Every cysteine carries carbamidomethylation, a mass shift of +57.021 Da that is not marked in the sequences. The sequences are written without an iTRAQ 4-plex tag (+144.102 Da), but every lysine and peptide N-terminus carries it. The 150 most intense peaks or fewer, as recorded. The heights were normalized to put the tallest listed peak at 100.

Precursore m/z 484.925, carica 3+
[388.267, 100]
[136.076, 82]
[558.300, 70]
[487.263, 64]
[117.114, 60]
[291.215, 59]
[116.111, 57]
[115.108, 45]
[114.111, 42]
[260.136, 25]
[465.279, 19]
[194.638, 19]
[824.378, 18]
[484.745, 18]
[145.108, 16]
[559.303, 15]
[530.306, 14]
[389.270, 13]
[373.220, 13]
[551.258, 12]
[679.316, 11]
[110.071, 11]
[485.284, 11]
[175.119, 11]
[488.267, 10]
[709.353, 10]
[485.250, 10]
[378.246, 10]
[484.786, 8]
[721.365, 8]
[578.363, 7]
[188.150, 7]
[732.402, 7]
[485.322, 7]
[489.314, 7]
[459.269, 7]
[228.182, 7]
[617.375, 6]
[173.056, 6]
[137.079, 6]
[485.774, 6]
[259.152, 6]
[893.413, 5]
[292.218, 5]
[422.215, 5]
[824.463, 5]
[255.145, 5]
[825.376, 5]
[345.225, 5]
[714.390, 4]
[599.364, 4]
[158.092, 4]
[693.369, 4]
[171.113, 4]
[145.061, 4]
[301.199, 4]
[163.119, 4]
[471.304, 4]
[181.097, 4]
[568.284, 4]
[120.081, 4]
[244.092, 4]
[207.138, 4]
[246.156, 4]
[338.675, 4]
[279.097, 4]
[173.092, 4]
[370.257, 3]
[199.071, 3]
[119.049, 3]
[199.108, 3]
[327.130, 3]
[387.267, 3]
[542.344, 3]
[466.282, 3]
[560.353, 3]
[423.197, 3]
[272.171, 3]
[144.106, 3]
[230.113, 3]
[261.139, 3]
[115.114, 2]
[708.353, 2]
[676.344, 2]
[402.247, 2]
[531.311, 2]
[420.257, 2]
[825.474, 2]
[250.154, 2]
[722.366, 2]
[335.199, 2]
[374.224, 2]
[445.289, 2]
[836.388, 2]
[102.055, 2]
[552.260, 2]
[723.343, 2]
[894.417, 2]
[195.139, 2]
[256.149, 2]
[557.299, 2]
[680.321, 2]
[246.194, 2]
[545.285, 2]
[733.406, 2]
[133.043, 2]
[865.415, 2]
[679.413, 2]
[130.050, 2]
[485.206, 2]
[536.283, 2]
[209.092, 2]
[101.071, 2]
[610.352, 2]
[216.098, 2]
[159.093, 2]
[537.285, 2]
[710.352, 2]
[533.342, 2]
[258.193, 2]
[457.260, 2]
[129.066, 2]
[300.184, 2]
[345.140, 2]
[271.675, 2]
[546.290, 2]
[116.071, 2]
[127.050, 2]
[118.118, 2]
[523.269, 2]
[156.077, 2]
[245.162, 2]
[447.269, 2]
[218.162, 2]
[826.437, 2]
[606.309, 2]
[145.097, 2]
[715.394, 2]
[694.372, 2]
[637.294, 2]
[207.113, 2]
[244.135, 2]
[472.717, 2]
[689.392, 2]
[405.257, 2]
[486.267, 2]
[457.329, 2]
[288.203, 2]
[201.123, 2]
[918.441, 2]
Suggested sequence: DINAYN[Deamidated]GATPK, very strong
Formula: C58[13C]6H101N15[15N]2O21
Matched intensity: 71%
Bond coverage: 10 of 10
From protein: Peroxiredoxin-6 (Prdx6b, Q8BG37)
Residues: 85-95
Measured neutral mass: 1451.753 Da
Order taken from the database: none
Interpreted peaks:
* 388.27 = y2
* 136.08 = imm. Y
* 558.30 = b4
* 487.26 = b3
* 117.11 = reporter
* 291.22 = y1
* 116.11 = reporter
* 115.11 = reporter
* 114.11 = reporter
* 260.14 = b1
* 194.64 = y2^2
* 145.11 = intact tag
* 559.30 = b4 iso1
* 530.31 = a4
* 389.27 = y2 iso1
* 373.22 = b2
* 488.27 = b3 iso1
* 721.37 = b5
* 732.40 = y6
* 489.31 = y3
* 459.27 = a3
* 617.38 = y5
* 173.06 = internal N[Deamidated]G
* 137.08 = imm. Y iso1
* 893.41 = b7
* 292.22 = y1 iso1
* 345.23 = a2
* 714.39 = y6-H2O
* 599.36 = y5-H2O
* 693.37 = a5
* 171.11 = internal TP-CO
* 145.06 = internal N[Deamidated]G-CO
* 471.30 = y3-H2O
* 181.10 = internal TP-H2O
* 244.09 = internal N[Deamidated]GA
* 279.10 = internal YN[Deamidated]
* 173.09 = internal AT
* 370.26 = y2-H2O
* 199.11 = internal TP
* 542.34 = y4-H2O
* 560.35 = y4
* 230.11 = internal GAT
* 261.14 = b1 iso1
* 115.11 = reporter
* 531.31 = a4 iso1
* 722.37 = b5 iso1
* 374.22 = b2 iso1
* 836.39 = b6
* 894.42 = b7 iso1
* 195.14 = y2^2 iso1
* 733.41 = y6 iso1
* 865.42 = a7
* 101.07 = internal GA-CO
* 129.07 = internal GA
* 300.18 = y5-H2O^2
* 345.14 = internal N[Deamidated]GAT
* 271.68 = y4-H2O^2
* 118.12 = reporter iso1
* 245.16 = y3^2
* 145.10 = internal AT-CO
* 715.39 = y6-H2O iso1
* 694.37 = a5 iso1

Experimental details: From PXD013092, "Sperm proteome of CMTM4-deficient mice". Origin (species): Mus musculus. Sample conditions: material: sperm; itraq mix: Cmtm4 knockout and wild type. The protein sample was treated with trypsin for digestion. These spectra were measured on Q Exactive.